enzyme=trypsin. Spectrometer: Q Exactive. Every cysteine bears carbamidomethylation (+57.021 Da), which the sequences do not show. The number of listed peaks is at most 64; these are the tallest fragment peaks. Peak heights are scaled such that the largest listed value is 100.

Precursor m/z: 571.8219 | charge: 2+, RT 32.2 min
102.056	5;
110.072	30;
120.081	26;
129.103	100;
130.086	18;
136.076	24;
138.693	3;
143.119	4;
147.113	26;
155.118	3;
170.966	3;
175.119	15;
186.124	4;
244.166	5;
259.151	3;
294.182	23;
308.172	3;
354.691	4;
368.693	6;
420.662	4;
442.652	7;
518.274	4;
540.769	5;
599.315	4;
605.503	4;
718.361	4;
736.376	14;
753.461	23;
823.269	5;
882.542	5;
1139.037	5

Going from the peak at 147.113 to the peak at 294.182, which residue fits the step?
With a residue mass of 147.068, phenylalanine (F) matches the gap of 147.069.

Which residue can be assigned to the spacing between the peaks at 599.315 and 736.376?
They sit 137.061 apart, and that matches histidine (H) (residue mass 137.059).

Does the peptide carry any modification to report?
None.

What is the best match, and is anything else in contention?
KGNELGHIFK
Match probability: 0.99

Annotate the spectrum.
102.06 imm(E)
110.07 imm(H)
120.08 imm(F)
129.10 y1-H2O
130.09 y1-NH3
147.11 y1
186.12 b2
294.18 y2
308.17 LGH internal
368.69 b7++
599.32 b6
718.36 b7-H2O
736.38 b7

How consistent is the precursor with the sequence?
Using the theoretical m/z of 571.8195, one obtains an error of +4.2 ppm.

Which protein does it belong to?
Proline--tRNA ligase (proS, A0A0B7H3D2, Treponema phagedenis), residues 410 to 419; number of other genes with the same peptide: 4.